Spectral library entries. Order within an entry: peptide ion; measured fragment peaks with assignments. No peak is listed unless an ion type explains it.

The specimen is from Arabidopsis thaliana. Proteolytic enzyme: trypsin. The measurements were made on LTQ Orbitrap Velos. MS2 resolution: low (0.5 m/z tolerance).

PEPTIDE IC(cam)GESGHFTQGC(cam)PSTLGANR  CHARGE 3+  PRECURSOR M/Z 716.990
659.01 3 b12-18(2+)
815.50 12 y8
816.46 4 y8 M+1
888.43 100 b8
938.67 12 y18(2+)
1018.71 2 y19(2+)
Confidence: 0.99